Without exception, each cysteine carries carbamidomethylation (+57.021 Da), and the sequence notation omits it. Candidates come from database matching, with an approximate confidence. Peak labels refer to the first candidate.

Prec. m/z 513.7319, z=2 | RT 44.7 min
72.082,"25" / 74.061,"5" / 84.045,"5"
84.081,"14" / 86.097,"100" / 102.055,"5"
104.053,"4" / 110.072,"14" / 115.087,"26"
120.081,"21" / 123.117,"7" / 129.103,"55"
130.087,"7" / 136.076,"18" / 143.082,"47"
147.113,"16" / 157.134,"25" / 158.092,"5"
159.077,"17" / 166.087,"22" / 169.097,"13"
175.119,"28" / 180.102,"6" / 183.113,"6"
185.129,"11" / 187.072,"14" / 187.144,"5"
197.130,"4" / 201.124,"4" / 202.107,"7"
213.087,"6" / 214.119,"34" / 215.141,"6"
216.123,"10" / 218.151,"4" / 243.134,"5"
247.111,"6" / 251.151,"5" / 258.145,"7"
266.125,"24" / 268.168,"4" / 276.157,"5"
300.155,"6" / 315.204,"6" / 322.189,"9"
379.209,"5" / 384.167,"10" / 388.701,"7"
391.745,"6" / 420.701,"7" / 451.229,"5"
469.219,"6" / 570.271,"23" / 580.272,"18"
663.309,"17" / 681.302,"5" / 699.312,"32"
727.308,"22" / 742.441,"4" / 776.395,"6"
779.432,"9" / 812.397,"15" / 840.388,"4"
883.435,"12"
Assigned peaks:
- y1+, 175.119
- y2+, 322.189
- y3+, 451.229
- y4+, 580.272
- y5+, 727.308
- y6+, 840.388
- y6++, 420.701
- b2+, 187.072
- b3+, 300.155
- y1-NH3+, 158.092
- y5-CH4SO+, 663.309
- y6-CH4SO+, 776.395
- y6-CH4SO++, 388.701
- a2+, 159.077
- immonium E-H2O, 84.045
- immonium L/I, 86.097
- immonium E, 102.055
- immonium M, 104.053
- immonium F, 120.081
Call: DAIM[Oxidation]EEFR (confident, 99%)
Molecular formula: C43H67N11O16S; Mass error: +0.4 ppm; Share of listed intensity explained: 34%; Cleavages seen: 6 of 7; Species: Ectocarpus siliculosus; Measured neutral mass: 1025.449 Da

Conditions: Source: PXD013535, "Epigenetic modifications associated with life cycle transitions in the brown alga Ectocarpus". Taxonomy: Ectocarpus siliculosus. Digest: trypsin. Acquisition: HCD on Q Exactive HF-X.